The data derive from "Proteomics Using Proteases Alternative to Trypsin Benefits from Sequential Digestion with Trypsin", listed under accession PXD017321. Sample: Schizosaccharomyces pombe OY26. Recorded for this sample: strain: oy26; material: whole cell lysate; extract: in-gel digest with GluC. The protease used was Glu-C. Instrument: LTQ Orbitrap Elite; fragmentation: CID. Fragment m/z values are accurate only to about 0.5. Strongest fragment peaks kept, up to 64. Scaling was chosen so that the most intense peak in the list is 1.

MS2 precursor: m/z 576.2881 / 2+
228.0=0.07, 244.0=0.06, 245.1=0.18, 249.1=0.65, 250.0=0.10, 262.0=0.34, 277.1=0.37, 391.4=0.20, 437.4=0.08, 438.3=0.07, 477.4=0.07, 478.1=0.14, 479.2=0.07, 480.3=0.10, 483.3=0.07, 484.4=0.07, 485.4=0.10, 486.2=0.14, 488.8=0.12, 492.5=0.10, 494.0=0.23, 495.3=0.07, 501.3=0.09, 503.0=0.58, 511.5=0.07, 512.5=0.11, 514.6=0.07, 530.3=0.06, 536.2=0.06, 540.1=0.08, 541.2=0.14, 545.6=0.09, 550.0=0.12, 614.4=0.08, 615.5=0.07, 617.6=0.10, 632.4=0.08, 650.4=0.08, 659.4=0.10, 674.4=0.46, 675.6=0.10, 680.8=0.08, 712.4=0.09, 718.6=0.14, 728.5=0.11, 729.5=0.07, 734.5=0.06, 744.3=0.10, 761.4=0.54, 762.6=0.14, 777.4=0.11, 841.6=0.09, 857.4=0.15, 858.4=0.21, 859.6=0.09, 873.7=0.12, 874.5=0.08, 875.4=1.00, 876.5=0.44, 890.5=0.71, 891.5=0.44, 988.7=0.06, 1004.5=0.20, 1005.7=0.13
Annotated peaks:
ion	m/z
y2+ +NE	262.0
y6+	674.4
y7+ +S	761.4
y8+ +N	875.4
b2+ +YL	277.1
b4+ +NS	478.1
b7+ +GNK	777.4
b8+ +I	890.5
b9+ +N	1004.5
y2-H2O+	244.0
y2-NH3+	245.1
y4-NH3+	486.2
y7-NH3+	744.3
y8-H2O+	857.4
y8-NH3+	858.4
a2+	249.1
y8-NH3+ M+1	859.6
y8+ M+1	876.5
b8+ M+1	891.5
b9+ M+1	1005.7
Putative peptide: YLNSGNKINE
Confidence in the match: 99%
PTMs: none
Calculated monoisotopic mass: 1150.5619 Da
Explained intensity: 58%
Order taken from the database: Y1-L2, G5-K7